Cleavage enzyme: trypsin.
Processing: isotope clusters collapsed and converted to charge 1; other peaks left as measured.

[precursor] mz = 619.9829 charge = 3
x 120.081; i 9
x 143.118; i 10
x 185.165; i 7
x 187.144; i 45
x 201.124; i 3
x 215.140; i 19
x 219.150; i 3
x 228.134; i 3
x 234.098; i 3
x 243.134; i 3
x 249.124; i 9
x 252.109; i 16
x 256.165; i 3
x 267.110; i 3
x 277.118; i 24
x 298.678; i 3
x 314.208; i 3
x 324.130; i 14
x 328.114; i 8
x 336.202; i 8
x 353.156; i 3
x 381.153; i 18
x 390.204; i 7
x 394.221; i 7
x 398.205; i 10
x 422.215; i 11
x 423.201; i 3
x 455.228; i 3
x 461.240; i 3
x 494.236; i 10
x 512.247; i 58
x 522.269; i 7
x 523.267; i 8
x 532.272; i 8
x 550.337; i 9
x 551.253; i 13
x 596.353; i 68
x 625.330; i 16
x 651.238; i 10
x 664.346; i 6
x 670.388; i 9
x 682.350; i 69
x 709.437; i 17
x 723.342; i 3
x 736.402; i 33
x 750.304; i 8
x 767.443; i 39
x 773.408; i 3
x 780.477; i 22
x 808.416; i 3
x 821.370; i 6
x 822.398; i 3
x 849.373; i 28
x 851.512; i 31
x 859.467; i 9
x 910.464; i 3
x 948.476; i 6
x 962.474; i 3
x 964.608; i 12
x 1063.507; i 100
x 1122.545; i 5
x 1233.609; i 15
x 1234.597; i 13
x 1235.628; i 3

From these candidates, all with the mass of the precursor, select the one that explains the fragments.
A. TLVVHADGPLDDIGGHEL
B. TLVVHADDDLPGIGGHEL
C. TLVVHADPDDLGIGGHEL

The peptide is TLVVHADPDDLGIGGHEL (C). In terms of matched b and y ions, the counts are 12 for A, 14 for B and 16 for C.

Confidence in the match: 99%
Annotation:
187.14	a2
215.14	b2
228.13	internal-GIG
243.13	y2-H2O
252.11	internal-GGH
267.11	internal-HE
314.21	b3
324.13	internal-HAD
328.11	internal-DPD
336.20	internal-VVH
381.15	internal-GGHE
398.21	y3
423.20	internal-VHAD
455.23	y4
494.24	y5-H2O
512.25	y5
550.34	b5
625.33	y6
664.35	y7-H2O
682.35	y7
723.34	y14^2
736.40	b7
822.40	y16^2
910.46	y9
948.48	b9
1063.51	b10
1122.55	y11
1233.61	b12